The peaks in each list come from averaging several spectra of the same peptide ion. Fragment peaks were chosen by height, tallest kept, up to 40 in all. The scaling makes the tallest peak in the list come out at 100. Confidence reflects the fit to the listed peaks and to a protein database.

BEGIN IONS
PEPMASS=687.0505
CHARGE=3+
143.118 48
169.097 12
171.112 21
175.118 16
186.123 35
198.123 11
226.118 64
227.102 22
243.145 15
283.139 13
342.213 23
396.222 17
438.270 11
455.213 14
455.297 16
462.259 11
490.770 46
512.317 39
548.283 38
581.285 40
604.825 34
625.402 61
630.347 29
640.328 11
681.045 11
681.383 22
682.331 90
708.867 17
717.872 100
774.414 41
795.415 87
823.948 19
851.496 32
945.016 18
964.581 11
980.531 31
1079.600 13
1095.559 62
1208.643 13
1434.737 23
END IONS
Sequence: AVGK(cm)VLPELNGKLTGMAFR 0.90
Modifications: carboxymethylation on K4
Theoretical neutral mass: 2058.1296 Da
Matched intensity: 42%
From protein: Glyceraldehyde-3-phosphate dehydrogenase A (gapA, P0A9B2)
Order taken from the database: A1-V2, G3-N10, G15-F18
Matched peaks: a2 (143.118) | b2 (171.112) | y1 (175.118) | b4-H2O (396.222) | y8 2+ (462.259) | y9 2+ (490.770) | y5 (581.285) | y17 3+ (630.347) | prec-H2O 3+ (681.045) | prec-H2O 3+ M+1 (681.383) | y6 (682.331) | y13-NH3 2+ (708.867) | y7 (795.415) | y17 2+ (945.016) | y9 (980.531) | b10 (1079.600)

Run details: The sample was taken from Escherichia coli. Which fragmentation method? HCD.